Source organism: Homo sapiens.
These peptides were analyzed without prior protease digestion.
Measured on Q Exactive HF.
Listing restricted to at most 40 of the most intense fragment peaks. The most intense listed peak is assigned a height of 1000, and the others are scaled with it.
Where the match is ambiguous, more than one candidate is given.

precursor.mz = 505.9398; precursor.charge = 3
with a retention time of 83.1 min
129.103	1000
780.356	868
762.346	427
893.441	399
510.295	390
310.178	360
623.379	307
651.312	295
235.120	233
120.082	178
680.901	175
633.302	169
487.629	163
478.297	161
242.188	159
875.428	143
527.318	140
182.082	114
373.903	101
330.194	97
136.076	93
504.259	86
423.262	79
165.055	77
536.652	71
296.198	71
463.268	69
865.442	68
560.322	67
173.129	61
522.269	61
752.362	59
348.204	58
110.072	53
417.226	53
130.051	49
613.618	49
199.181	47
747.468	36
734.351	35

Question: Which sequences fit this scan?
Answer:
1. HPISSEELLSLKY (99%)

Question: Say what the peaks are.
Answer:
- b7, 780.356
- b7-H2O, 762.346
- b8, 893.441
- y4, 510.295
- y2, 310.178
- y5, 623.379
- b6, 651.312
- b2, 235.120
- b6-H2O, 633.302
- LK internal, 242.188
- b8-H2O, 875.428
- y1, 182.082
- b3-H2O, 330.194
- immonium Y, 136.076
- b5-H2O, 504.259
- y3, 423.262
- a8, 865.442
- b5, 522.269
- a7, 752.362
- b3, 348.204
- immonium H, 110.072
- b4-H2O, 417.226